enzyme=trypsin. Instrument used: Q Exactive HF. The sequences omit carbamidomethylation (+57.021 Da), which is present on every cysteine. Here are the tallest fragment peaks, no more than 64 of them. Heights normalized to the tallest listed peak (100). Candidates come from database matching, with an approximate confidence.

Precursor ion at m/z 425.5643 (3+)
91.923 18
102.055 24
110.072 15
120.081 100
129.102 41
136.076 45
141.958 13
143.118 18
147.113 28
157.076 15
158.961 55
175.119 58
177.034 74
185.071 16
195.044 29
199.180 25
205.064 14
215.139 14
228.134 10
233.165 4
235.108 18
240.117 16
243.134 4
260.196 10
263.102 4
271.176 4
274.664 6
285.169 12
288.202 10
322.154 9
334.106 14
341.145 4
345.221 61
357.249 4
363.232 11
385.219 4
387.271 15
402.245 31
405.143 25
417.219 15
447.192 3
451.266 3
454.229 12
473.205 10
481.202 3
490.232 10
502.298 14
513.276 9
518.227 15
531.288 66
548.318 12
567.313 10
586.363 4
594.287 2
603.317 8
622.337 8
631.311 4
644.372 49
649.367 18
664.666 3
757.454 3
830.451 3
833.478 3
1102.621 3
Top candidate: M(+15.99)GEALLLENLR
Confidence: 99%
Also possible: none
Mods: oxidation on M1
Elemental formula: C54H95N15O18S
Mass error: +0.8 ppm
Cleavages seen: 9 of 10
Neutral mass: 1273.671 Da
Peak assignments: 175.119 (y1), 288.202 (y2), 402.245 (y3), 531.288 (y4), 644.372 (y5), 757.454 (y6), 205.064 (b2), 334.106 (b3), 405.143 (b4), 518.227 (b5), 631.311 (b6), 271.176 (y2-NH3), 385.219 (y3-NH3), 513.276 (y4-H2O), 341.145 (b4-CH4SO), 454.229 (b5-CH4SO), 567.313 (b6-CH4SO), 490.232 (a5), 603.317 (a6), 102.055 (imm(E))